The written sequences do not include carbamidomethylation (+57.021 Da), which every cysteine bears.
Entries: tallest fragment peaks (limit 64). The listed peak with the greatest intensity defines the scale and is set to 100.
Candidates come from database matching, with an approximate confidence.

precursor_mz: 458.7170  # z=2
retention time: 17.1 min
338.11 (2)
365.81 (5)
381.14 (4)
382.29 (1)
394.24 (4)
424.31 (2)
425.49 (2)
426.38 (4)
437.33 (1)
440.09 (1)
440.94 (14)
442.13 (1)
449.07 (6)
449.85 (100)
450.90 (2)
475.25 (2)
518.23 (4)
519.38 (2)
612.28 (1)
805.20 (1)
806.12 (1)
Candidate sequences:
  EGPGTHYR [high]
Precursor mass error: -0.5 ppm | Share of listed intensity explained: 70% | Cleavages seen: 4 of 7 | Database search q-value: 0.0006 | Source protein: N-acetylmuramoyl-L-alanine amidase (HNR31_000367, A0A7V9Z456) | Protein's organism: Thermaerobacillus caldiproteolyticus | Observed mass: 915.419 Da | Order taken from the database: P3-T5, Y7-R8
Labelled peaks:
338.11 (2) [y2]
365.81 (5) [y6^2+]
381.14 (4) [unknown]
382.29 (1) [unknown]
394.24 (4) [y7^2+]
424.31 (2) [unknown]
425.49 (2) [unknown]
426.38 (4) [unknown]
437.33 (1) [unknown]
440.09 (1) [unknown]
440.94 (14) [unknown]
442.13 (1) [unknown]
449.07 (6) [unknown]
449.85 (100) [p-H2O^2+]
450.90 (2) [unknown]
475.25 (2) [y3]
518.23 (4) [unknown]
519.38 (2) [unknown]
612.28 (1) [unknown]
805.20 (1) [unknown]
806.12 (1) [unknown]

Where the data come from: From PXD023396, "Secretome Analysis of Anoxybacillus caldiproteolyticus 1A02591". In terms of species, the sample is from Thermaerobacillus caldiproteolyticus. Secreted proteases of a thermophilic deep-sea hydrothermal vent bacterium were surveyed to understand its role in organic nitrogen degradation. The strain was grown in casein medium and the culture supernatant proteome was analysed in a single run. Protease for the digest: trypsin. Measured on LTQ Orbitrap Elite (CID). The fragment scans are low resolution (about ±0.5 m/z).